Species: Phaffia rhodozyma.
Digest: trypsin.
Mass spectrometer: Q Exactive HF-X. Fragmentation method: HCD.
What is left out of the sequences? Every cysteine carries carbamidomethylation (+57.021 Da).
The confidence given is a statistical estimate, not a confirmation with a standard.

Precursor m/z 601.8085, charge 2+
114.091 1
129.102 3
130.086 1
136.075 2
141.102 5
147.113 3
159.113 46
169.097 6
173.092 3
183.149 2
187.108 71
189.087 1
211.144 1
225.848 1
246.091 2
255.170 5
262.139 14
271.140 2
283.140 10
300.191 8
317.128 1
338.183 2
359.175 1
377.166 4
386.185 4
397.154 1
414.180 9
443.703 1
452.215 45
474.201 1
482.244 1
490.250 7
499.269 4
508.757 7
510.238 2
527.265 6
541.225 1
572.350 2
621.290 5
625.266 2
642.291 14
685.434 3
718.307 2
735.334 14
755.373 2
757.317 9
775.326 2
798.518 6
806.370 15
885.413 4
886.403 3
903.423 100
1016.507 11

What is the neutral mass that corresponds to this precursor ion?
Take the m/z, subtract 1.00728, multiply what remains by 2, and you get 1201.602 Da.

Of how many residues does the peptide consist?
11 residues long.

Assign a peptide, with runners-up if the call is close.
1) SVIPANMLDDK | 0.99

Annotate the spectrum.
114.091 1 unassigned
129.102 3 y1-H2O
130.086 1 y1-NH3
136.075 2 unassigned
141.102 5 unassigned
147.113 3 y1
159.113 46 a2
169.097 6 b2-H2O
173.092 3 unassigned
183.149 2 int. IP-CO
187.108 71 b2
189.087 1 unassigned
211.144 1 int. IP
225.848 1 unassigned
246.091 2 int. NM
255.170 5 unassigned
262.139 14 y2
271.140 2 unassigned
283.140 10 int. PAN
300.191 8 b3
317.128 1 int. ANM
338.183 2 unassigned
359.175 1 int. NML
377.166 4 y3
386.185 4 unassigned
397.154 1 unassigned
414.180 9 int. PANM
443.703 1 y8-NH3^2
452.215 45 y8^2
474.201 1 int. NMLD
482.244 1 unassigned
490.250 7 y4
499.269 4 unassigned
508.757 7 y9^2
510.238 2 unassigned
527.265 6 int. PANML
541.225 1 unassigned
572.350 2 unassigned
621.290 5 y5
625.266 2 unassigned
642.291 14 int. PANMLD
685.434 3 unassigned
718.307 2 y6-NH3
735.334 14 y6
755.373 2 unassigned
757.317 9 unassigned
775.326 2 unassigned
798.518 6 unassigned
806.370 15 y7
885.413 4 y8-H2O
886.403 3 y8-NH3
903.423 100 y8
1016.507 11 y9

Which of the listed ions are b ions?
b2 and b3.

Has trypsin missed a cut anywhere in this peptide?
It has none.

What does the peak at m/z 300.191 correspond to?
That peak, m/z 300.191, is b3: the first 3 residues (SVI), charge 1+.